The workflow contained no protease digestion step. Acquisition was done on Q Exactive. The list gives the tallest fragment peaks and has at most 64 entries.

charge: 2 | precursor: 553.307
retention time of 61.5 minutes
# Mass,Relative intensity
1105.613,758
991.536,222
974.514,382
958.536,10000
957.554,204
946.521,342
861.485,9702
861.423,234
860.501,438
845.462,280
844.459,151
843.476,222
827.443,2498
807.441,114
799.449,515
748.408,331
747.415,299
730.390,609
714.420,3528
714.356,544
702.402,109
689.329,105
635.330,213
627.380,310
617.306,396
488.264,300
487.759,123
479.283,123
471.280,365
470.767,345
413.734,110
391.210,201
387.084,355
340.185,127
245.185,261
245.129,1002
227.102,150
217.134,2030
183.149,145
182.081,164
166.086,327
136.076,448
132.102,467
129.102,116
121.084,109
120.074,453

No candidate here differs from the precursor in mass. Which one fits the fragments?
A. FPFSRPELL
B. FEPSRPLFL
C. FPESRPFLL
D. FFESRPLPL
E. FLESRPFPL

(A)
Matched b and y ions by option: 12 for A, 7 for B, 10 for C, 4 for D and 6 for E.

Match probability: 0.99
Peak identities: y1 132.102, a2 217.134, int. PE 227.102, b2 245.129, y2 245.185, int. PEL 340.185, int. FSR 391.210, y8-H2O++ 470.767, y4 471.280, b8++ 487.759, int. PFSR 488.264, y5 627.380, b5 635.330, int. PFSRPE 714.356, y6 714.420, y7-H2O 843.476, y7-NH3 844.459, b7 861.423, y7 861.485, a8 946.521, y8 958.536, b8 974.514